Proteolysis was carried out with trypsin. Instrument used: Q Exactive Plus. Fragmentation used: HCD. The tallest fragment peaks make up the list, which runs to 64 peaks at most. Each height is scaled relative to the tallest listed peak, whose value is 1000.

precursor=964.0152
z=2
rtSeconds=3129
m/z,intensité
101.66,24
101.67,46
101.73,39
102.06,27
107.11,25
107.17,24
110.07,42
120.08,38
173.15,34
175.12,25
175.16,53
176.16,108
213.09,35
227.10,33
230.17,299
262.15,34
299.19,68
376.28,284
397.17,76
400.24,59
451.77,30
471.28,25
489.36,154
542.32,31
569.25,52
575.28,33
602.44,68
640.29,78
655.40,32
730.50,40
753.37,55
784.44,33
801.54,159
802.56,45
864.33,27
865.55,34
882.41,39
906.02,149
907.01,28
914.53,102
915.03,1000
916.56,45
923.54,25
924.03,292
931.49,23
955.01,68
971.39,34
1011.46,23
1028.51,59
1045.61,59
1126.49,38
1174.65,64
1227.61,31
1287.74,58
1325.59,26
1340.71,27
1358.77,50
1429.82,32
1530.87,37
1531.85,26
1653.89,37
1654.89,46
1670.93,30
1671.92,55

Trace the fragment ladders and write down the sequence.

A neutral mass of 1926.016 Da follows from the precursor at m/z 964.0152 with charge 2+.

The y ladder begins at 19.018 (water plus a proton) and is read from the C-terminus:
y1 376.28: +357.26 = K(+229.16)
y2 489.36: +113.08 = L/I
y3 602.44: +113.08 = L/I
y4 730.50: +128.06 = Q
y5 801.54: +71.04 = A
y6 916.56: +115.02 = D
y7 1045.61: +129.05 = E
y8 1174.65: +129.04 = E
y9 1287.74: +113.09 = L/I
y10 1358.77: +71.03 = A
y11 1429.82: +71.05 = A
y12 1530.87: +101.05 = T
Subtracting the last y ion from MH+: 396.15 = S(+79.97) with the terminal +229.16

b ions: N-terminus first, starting mass one proton (1.007):
b1 397.17: +396.16 = S(+79.97) with the terminal +229.16
b3 569.25: +172.08 = a gap consistent with A + T
b4 640.29: +71.04 = A
b5 753.37: +113.08 = L/I
b6 882.41: +129.04 = E
b7 1011.46: +129.05 = E
b8 1126.49: +115.03 = D
b10 1325.59: +199.10 = a gap consistent with A + Q
Last b ion to MH+ minus water: 583.42 = residues left unassigned

matched_peptide = [TMT6plex]-S[Phospho]TAALEEDAQILK[TMT6plex]; calculated_mass = 1926.012 Da. The masses do not tell L from I, so that choice is not read from the ladders.

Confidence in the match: 99%
Fragment matches: [(102.06, "immonium E"), (230.17, "whole tag"), (376.28, "y1"), (397.17, "b1"), (400.24, "b2-98"), (471.28, "b3-98"), (489.36, "y2"), (542.32, "b4-98"), (569.25, "b3"), (602.44, "y3"), (640.29, "b4"), (655.40, "b5-98"), (730.50, "y4"), (753.37, "b5"), (784.44, "b6-98"), (801.54, "y5"), (882.41, "b6"), (915.03, "precursor-98^2+"), (916.56, "y6"), (955.01, "precursor-18^2+"), (1011.46, "b7"), (1028.51, "b8-98"), (1045.61, "y7"), (1126.49, "b8"), (1174.65, "y8"), (1227.61, "b10-98"), (1287.74, "y9"), (1325.59, "b10"), (1340.71, "b11-98"), (1358.77, "y10"), (1429.82, "y11"), (1530.87, "y12")]